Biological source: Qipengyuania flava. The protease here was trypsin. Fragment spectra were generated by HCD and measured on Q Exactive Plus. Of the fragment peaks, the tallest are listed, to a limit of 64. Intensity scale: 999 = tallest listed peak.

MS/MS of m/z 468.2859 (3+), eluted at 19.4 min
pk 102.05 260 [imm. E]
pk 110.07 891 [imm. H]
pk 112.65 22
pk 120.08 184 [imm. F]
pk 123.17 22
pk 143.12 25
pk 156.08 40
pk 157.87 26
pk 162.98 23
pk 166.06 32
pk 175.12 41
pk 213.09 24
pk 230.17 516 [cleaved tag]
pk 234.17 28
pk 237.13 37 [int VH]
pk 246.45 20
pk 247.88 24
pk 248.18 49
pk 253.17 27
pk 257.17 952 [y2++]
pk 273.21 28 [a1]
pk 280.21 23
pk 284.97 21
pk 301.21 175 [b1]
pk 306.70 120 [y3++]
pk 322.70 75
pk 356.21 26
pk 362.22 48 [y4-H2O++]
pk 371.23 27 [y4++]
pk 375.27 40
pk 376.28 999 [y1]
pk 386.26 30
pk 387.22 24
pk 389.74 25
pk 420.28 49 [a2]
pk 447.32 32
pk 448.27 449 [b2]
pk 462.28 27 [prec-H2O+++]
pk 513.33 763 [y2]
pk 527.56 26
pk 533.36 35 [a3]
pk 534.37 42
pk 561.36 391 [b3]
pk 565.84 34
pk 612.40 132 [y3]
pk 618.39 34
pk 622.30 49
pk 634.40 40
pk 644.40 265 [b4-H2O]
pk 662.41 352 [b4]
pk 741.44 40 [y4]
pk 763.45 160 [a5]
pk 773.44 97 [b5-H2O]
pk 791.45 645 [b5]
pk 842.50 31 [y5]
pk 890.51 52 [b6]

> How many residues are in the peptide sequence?
Residue count: 8.

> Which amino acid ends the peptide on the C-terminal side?
Lysine (K)

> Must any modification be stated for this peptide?
Yes, specifically a TMT 6/10/11-plex tag on the N-terminus and a TMT 6/10/11-plex tag on K8.

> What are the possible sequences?
(+229.16)-AFLTEVHK(+229.16) (0.99)

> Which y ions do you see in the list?
y1, y2, y3, y4 and y5.

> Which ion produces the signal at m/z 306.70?
It is y3++ at m/z 306.70: the last 3 residues (VHK), charge 2+.

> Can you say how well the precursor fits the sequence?
The computed m/z is 468.2868; the error is therefore -1.9 ppm.

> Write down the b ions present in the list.
b1, b2, b3, b4, b5 and b6.